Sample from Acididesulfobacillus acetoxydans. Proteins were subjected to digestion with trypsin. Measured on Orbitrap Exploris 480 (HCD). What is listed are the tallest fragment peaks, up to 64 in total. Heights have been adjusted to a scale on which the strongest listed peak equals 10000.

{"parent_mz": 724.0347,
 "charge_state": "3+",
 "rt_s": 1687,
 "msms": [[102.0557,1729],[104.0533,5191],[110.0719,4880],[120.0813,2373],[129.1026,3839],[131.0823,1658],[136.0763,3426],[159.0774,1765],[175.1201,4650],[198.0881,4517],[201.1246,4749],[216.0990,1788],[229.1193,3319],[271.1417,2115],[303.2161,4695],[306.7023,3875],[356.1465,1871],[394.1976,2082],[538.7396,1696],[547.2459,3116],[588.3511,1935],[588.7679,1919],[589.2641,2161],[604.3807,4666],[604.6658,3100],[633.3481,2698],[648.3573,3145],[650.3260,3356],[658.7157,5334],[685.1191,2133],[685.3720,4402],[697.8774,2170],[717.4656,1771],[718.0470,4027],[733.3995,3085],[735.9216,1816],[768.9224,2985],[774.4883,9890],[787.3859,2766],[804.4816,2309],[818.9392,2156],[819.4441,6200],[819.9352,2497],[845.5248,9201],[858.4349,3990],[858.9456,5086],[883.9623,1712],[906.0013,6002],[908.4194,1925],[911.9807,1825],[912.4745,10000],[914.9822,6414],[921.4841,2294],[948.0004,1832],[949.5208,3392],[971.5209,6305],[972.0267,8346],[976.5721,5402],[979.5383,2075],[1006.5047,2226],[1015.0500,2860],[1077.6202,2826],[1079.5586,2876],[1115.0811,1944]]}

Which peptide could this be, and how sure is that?
* GSANPHNMVNATMAGLTSLKR | secure, 99%

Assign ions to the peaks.
104.0533: Imm-M; 110.0719: Imm-H; 175.1201: y1; 198.0881: b3-H2O; 216.0990: b3; 303.2161: y2; 538.7396: b11-NH3^2; 547.2459: b11^2; 588.7679: b12-H2O^2; 589.2641: b12-NH3^2; 604.3807: y5; 717.4656: y6; 774.4883: y7; 845.5248: y8; 911.9807: y17-H2O^2; 912.4745: y17-NH3^2; 976.5721: y9; 1077.6202: y10

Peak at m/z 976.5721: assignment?
The identity of the m/z 976.5721 peak is y9: the last 9 residues (MAGLTSLKR), charge 1+.